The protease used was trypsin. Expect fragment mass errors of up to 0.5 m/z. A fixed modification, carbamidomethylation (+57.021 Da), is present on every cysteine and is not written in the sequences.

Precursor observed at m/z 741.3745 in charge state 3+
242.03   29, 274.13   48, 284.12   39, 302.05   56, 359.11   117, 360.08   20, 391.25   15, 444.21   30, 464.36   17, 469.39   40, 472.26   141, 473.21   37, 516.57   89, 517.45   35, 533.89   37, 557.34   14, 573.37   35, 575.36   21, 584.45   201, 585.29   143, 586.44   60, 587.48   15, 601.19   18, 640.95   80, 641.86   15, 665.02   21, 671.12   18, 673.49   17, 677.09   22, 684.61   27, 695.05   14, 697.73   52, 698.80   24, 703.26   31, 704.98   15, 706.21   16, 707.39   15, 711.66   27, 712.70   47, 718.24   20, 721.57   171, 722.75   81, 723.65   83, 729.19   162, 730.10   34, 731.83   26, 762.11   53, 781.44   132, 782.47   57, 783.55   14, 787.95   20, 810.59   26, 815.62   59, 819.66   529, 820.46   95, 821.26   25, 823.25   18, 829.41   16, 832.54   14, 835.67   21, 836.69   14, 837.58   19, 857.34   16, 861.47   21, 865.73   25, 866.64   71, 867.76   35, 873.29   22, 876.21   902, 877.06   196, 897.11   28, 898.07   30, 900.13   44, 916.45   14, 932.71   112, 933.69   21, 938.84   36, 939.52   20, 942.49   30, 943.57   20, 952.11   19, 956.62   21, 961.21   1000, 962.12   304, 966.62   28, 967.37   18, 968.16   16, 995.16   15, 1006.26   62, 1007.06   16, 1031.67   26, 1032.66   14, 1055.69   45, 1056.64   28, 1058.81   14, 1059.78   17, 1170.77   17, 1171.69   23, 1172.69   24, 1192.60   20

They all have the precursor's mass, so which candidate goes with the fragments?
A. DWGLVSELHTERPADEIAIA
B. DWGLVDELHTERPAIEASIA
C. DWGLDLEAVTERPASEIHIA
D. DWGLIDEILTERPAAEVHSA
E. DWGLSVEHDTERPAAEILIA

Candidate D: DWGLIDEILTERPAAEVHSA. A count of matched b and y ions gives 12 for A, 12 for B, 13 for C, 21 for D and 11 for E.

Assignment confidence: 99%
What each peak is:
274.13: a2
284.12: b2-H2O
302.05: b2
359.11: b3
360.08: b3 13C
472.26: b4
473.21: b4 13C
533.89: y10++
584.45: y11++
640.95: y12++
721.57: b12++
781.44: y8
782.47: y8 13C
819.66: y15++
876.21: y16++
932.71: y17++
942.49: b8
943.57: b8 13C
961.21: y18++